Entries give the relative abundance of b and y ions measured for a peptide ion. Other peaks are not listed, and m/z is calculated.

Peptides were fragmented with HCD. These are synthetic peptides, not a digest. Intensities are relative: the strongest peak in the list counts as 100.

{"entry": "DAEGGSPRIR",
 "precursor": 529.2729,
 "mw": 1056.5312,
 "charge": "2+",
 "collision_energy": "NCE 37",
 "mz": [175.119, 187.071, 288.203, 314.698, 316.114, 343.209, 371.720, 373.135, 430.157, 436.241, 444.304, 471.759, 517.189, 541.357, 628.389, 685.410, 742.432, 770.343, 871.474, 883.427],
 "abundance": [35, 43, 5, 4, 6, 4, 57, 1, 1, 23, 1, 100, 1, 9, 3, 5, 20, 7, 6, 3],
 "ann": ["y1+", "b2+", "y2+", "y5++", "b3+", "y6++", "y7++", "b4+", "b5+", "y8++", "y3+", "y9++", "b6+", "y4+", "y5+", "y6+", "y7+", "b8+", "y8+", "b9+"]}

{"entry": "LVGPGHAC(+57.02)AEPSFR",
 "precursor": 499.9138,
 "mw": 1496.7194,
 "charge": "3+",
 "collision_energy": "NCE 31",
 "mz": [175.119, 213.160, 253.640, 270.181, 322.187, 409.219, 506.272, 537.743, 566.254, 614.780, 635.315, 643.291, 692.825, 706.352, 866.383, 937.420, 1074.479, 1131.500],
 "abundance": [3, 12, 2, 1, 1, 2, 23, 16, 4, 15, 5, 100, 19, 7, 19, 22, 2, 4],
 "ann": ["y1+", "b2+", "y4++", "b3+", "y2+", "y3+", "y4+", "y9++", "y10++", "y11++", "y5+", "y12++", "y13++", "y6+", "y7+", "y8+", "y9+", "y10+"]}

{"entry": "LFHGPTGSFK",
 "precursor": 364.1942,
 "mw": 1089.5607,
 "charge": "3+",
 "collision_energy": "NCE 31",
 "mz": [147.113, 191.110, 199.613, 228.124, 261.160, 294.181, 318.671, 381.213, 398.219, 415.711, 438.235, 455.240, 472.735, 489.246, 539.282, 636.335, 693.357, 830.416],
 "abundance": [54, 2, 8, 3, 2, 32, 3, 17, 9, 66, 47, 12, 2, 24, 24, 18, 100, 4],
 "ann": ["y1+", "y3++", "b3++", "b4++", "b2+", "y2+", "y6++", "y3+", "b3+", "y8++", "y4+", "b4+", "b9++", "y9++", "y5+", "y6+", "y7+", "y8+"]}

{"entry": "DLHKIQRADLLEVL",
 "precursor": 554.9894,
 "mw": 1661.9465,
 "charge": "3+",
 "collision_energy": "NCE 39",
 "mz": [132.102, 229.118, 231.170, 304.182, 366.177, 446.262, 481.780, 494.272, 539.294, 595.836, 607.356, 652.378, 716.899, 735.415, 962.553, 1077.580, 1190.664, 1303.748],
 "abundance": [97, 9, 28, 2, 71, 5, 37, 17, 100, 72, 9, 40, 28, 2, 4, 10, 5, 3],
 "ann": ["y1+", "b2+", "y2+", "b5++", "b3+", "b7++", "b8++", "b4+", "b9++", "b10++", "b5+", "b11++", "b12++", "b6+", "b8+", "b9+", "b10+", "b11+"]}

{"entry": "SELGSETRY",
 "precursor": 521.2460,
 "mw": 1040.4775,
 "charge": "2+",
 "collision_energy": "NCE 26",
 "mz": [182.081, 217.082, 328.156, 330.166, 338.182, 356.667, 387.187, 413.209, 430.709, 439.230, 474.219, 477.730, 568.273, 655.305, 712.326, 825.410, 860.411, 954.453],
 "abundance": [2, 83, 2, 15, 2, 1, 5, 31, 2, 10, 2, 1, 10, 21, 100, 84, 2, 1],
 "ann": ["y1+", "b2+", "y5++", "b3+", "y2+", "y6++", "b4+", "y7++", "b8++", "y3+", "b5+", "y8++", "y4+", "y5+", "y6+", "y7+", "b8+", "y8+"]}

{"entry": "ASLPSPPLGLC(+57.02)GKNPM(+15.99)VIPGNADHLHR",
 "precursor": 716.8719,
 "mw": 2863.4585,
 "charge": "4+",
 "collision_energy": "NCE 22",
 "mz": [159.076, 175.119, 272.160, 281.664, 369.213, 456.245, 491.586, 508.755, 529.600, 562.321, 565.297, 591.306, 614.831, 677.348, 688.349, 696.869, 701.351, 736.875, 739.046, 771.397, 803.747, 832.758, 865.109, 868.447, 919.449, 1016.502],
 "abundance": [7, 3, 8, 2, 3, 7, 8, 9, 1, 2, 2, 3, 1, 46, 6, 2, 7, 6, 4, 8, 52, 14, 100, 2, 2, 14],
 "ann": ["b2+", "y1+", "b3+", "y4++", "b4+", "b5+", "y13+++", "y9++", "y14+++", "y4+", "y10++", "y16+++", "y11++", "y5+", "y12++", "b14++", "y19+++", "y13++", "y20+++", "y21+++", "y22+++", "y23+++", "y24+++", "b17++", "y8+", "y9+"]}

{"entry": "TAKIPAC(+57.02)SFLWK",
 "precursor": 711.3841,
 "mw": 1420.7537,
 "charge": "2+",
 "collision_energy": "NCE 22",
 "mz": [147.113, 173.092, 301.187, 333.192, 414.271, 446.276, 504.752, 511.324, 561.294, 625.342, 638.331, 660.860, 680.377, 742.392, 840.407, 911.444, 976.492, 1008.497, 1089.576, 1121.581, 1249.676, 1275.655],
 "abundance": [2, 1, 24, 3, 78, 1, 2, 1, 2, 22, 1, 3, 1, 1, 1, 2, 1, 100, 3, 14, 1, 2],
 "ann": ["y1+", "b2+", "b3+", "y2+", "b4+", "y3+", "y8++", "b5+", "y9++", "y10++", "b11++", "y11++", "y5+", "b7+", "y6+", "y7+", "b9+", "y8+", "b10+", "y9+", "y10+", "b11+"]}

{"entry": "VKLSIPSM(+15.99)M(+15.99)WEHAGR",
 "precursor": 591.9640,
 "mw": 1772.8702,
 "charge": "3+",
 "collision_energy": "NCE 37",
 "mz": [175.119, 220.622, 228.171, 232.140, 303.178, 341.255, 440.236, 451.701, 525.218, 541.371, 568.734, 569.279, 617.261, 673.803, 755.358, 902.394, 1136.461, 1233.514],
 "abundance": [44, 10, 34, 21, 36, 19, 56, 5, 9, 5, 17, 39, 100, 5, 41, 17, 8, 16],
 "ann": ["y1+", "y4++", "b2+", "y2+", "y3+", "b3+", "y4+", "y7++", "y8++", "b5+", "y9++", "y5+", "y10++", "y11++", "y6+", "y7+", "y9+", "y10+"]}

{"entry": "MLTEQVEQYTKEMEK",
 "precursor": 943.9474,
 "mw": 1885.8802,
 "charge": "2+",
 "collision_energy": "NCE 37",
 "mz": [147.113, 245.132, 276.155, 346.180, 407.196, 475.222, 536.238, 603.281, 664.333, 702.349, 706.840, 765.381, 878.427, 928.444, 1056.503, 1185.546, 1284.614, 1412.673, 1541.715],
 "abundance": [46, 100, 28, 50, 45, 23, 51, 29, 46, 8, 7, 63, 29, 48, 27, 61, 35, 8, 6],
 "ann": ["y1+", "b2+", "y2+", "b3+", "y3+", "b4+", "y4+", "b5+", "y5+", "b6+", "y11++", "y6+", "y14++", "y7+", "y8+", "y9+", "y10+", "y11+", "y12+"]}

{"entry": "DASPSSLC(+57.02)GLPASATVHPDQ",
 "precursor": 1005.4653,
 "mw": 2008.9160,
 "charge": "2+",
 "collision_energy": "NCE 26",
 "mz": [147.076, 187.071, 274.103, 359.156, 371.156, 458.188, 496.215, 595.283, 658.304, 696.331, 733.359, 767.368, 818.335, 854.400, 868.917, 875.356, 912.433, 925.437, 932.431, 988.440, 1022.490, 1135.574, 1192.596, 1352.626, 1465.710],
 "abundance": [2, 2, 2, 9, 1, 2, 11, 3, 8, 6, 1, 5, 5, 7, 49, 6, 9, 3, 1, 19, 100, 4, 16, 13, 2],
 "ann": ["y1+", "b2+", "b3+", "y3+", "b4+", "b5+", "y4+", "y5+", "b7+", "y6+", "y14++", "y7+", "b8+", "y8+", "y17++", "b9+", "y18++", "y9+", "b19++", "b10+", "y10+", "y11+", "y12+", "y13+", "y14+"]}

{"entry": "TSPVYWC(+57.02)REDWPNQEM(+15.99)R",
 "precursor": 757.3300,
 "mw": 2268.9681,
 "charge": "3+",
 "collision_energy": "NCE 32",
 "mz": [175.119, 189.087, 286.140, 322.154, 385.208, 395.679, 451.197, 488.719, 548.271, 579.255, 688.804, 693.298, 768.820, 790.351, 846.367, 861.859, 894.381, 943.391, 976.431, 992.925, 1041.451, 1091.458, 1294.552],
 "abundance": [24, 35, 7, 19, 4, 27, 4, 3, 2, 6, 5, 14, 17, 39, 3, 46, 4, 100, 31, 31, 29, 5, 11],
 "ann": ["y1+", "b2+", "b3+", "y2+", "b4+", "y6++", "y3+", "y7++", "b5+", "y4+", "y10++", "y5+", "y11++", "y6+", "b13++", "y12++", "b7+", "y13++", "y7+", "y14++", "y15++", "y8+", "b10+"]}

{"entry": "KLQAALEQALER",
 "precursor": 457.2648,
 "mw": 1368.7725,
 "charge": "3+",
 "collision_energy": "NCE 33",
 "mz": [175.119, 209.126, 221.145, 242.186, 244.645, 256.663, 304.162, 370.245, 377.727, 417.246, 441.282, 477.274, 488.283, 512.319, 616.341, 625.403, 745.384, 754.446, 858.468, 882.504, 953.541],
 "abundance": [51, 5, 1, 5, 2, 4, 38, 11, 3, 67, 22, 2, 100, 72, 52, 53, 17, 20, 3, 4, 2],
 "ann": ["y1+", "y3++", "b4++", "b2+", "y4++", "b5++", "y2+", "b3+", "b7++", "y3+", "b4+", "b9++", "y4+", "b5+", "y5+", "b6+", "y6+", "b7+", "y7+", "b8+", "b9+"]}

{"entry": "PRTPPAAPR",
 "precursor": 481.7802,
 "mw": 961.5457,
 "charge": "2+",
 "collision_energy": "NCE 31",
 "mz": [175.119, 254.161, 272.172, 304.679, 608.352, 620.352, 691.389, 709.399],
 "abundance": [22, 52, 12, 10, 100, 20, 92, 97],
 "ann": ["y1+", "b2+", "y2+", "y6++", "y6+", "b6+", "b7+", "y7+"]}